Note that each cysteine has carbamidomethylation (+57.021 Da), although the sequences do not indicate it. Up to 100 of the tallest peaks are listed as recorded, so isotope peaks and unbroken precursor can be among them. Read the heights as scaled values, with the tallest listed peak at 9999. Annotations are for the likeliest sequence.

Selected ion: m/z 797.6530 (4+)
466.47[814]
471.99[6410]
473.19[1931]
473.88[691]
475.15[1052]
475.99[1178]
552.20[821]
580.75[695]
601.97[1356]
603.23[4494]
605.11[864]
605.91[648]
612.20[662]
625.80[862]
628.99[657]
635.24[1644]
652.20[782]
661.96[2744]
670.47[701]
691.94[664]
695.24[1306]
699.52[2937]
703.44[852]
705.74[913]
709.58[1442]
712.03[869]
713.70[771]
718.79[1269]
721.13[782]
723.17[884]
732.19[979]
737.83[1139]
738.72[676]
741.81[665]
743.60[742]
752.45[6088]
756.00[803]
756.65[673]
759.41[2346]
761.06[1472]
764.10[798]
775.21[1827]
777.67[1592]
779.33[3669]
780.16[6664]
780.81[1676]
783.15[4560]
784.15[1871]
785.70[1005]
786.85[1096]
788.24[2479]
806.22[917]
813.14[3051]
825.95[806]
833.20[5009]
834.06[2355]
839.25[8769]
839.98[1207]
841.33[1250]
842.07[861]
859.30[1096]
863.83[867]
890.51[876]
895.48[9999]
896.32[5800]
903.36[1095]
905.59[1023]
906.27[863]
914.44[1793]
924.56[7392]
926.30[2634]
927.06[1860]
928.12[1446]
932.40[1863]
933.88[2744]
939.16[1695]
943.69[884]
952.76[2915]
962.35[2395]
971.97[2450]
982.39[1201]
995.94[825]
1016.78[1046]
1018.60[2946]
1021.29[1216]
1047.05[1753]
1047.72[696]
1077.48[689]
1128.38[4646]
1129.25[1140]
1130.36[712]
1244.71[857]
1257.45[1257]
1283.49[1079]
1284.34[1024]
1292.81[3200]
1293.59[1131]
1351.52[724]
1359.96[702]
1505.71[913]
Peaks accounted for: 471.99 -> y(4) or b(5); 603.23 -> y(5); 718.79 -> b(15) 2+; 732.19 -> y(6); 783.15 -> b(16) 2+; 833.20 -> y(7); 834.06 -> y(7) 13C; 839.25 -> b(17) 2+; 924.56 -> b(19) 2+; 932.40 -> y(8); 952.76 -> b(20) 2+; 1018.60 -> b(21) 2+; 1047.05 -> b(22) 2+; 1128.38 -> b(23) 2+; 1283.49 -> y(11); 1284.34 -> y(11) 13C; 1292.81 -> b(26) 2+
Ranked matches:
1) LAASEAATAISHQ(+0.98)AIQILGGMGYVTEMPAER (35%)
2) LAASEAATAISHQAIQ(+0.98)ILGGMGYVTEMPAER (35%)
3) LAASEAATAISHQAIQILGGMGYVTEMPAER picked at isotope +1 (10%)
Observed mass: 3186.583 Da

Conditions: Enzyme used for proteolysis: trypsin. Acquired with CID fragmentation. Fragments were measured at unit resolution, so match them within 0.5 m/z.